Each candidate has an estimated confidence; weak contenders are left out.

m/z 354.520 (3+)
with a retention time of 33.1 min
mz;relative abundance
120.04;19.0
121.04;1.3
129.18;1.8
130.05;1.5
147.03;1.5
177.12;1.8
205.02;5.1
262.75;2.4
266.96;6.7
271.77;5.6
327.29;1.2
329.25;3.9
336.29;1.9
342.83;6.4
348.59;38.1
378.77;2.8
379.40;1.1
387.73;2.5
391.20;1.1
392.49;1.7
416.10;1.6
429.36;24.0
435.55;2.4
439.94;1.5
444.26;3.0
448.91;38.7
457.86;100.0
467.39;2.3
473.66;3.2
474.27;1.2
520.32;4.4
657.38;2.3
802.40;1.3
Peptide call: FGTVHEMIK
Match probability: 99%
Elemental formula: C48H76N12O13S; Theoretical neutral mass: 1060.5376 Da; Source protein: Serine protease HtrA-like (NWMN_1621, A0A0H3K902); Protein positions: 82-90; Precursor neutral mass: 1060.538 Da; Stretches of unproven order: E6-M7, I8-K9
Annotated peaks: 120.04 = F immonium | 205.02 = b2 | 262.75 = b5-H2O++ | 271.77 = b5++ | 329.25 = y5++ | 348.59 = p-H2O+++ | 378.77 = y6++ | 429.36 = y7++ | 448.91 = y8-H2O++ | 457.86 = y8++ | 520.32 = y4 | 657.38 = y5 | 802.40 = b7

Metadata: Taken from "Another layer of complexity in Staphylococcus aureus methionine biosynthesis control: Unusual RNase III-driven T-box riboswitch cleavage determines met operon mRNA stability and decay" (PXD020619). Sample source (organism): Staphylococcus aureus subsp. aureus str. Newman. Conditions of this sample: strain: Newman; material: cells; medium: chemically defined medium without methionine; treatment: methionine addition after methionine deprivation; dose: 10 mM methionine; time: 240 min after methionine addition; method: Orbitrap Elite, label-free. Enzyme: trypsin. The data were collected using CID fragmentation. Low-resolution MS/MS; allow 0.5 m/z on fragment masses.